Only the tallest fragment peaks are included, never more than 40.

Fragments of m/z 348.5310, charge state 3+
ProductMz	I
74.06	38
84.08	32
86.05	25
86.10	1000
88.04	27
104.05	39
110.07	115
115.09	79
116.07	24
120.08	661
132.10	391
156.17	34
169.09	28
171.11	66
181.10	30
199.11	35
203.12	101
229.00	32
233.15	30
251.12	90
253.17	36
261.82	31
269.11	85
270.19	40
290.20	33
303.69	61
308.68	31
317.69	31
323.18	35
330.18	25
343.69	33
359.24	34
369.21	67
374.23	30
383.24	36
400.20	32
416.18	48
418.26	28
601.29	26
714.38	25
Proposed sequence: FMHGKIPTL (near certain, 99%)
PTMs: none; Elemental formula: C49H78N12O11S; Monoisotopic mass: 1042.5634 Da; Precursor error: +7.5 ppm; Matched intensity: 77%; Protein match: Pre-mRNA-processing-splicing factor 8 (PRPF8, Q6P2Q9); Protein's organism: Homo sapiens; Neutral mass: 1042.571 Da; Residues whose order the peaks leave open: F1-M2, G4-K5
Fragment matches: 74.06 = immonium T; 84.08 = immonium K-NH3; 86.10 = immonium L/I; 104.05 = immonium M; 110.07 = immonium H; 120.08 = immonium F; 132.10 = y1; 171.11 = int. PT-CO; 181.10 = int. PT-H2O; 199.11 = int. PT; 233.15 = y2; 251.12 = a2; 269.11 = int. MH; 323.18 = int. HGK; 374.23 = y7-H2O(2+); 383.24 = y7(2+); 416.18 = b3; 601.29 = b5; 714.38 = b6

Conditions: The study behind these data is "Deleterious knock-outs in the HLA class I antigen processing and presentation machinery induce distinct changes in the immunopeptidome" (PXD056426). Sampled organism(s): Homo sapiens. The sample: strain: HAP1; material: cultured cells; extract: HLA class I immunopeptides (W6/32 immunoprecipitation). Sample preparation did not include digestion with a protease. The instrument in this experiment was Q Exactive HF; ions were fragmented by HCD.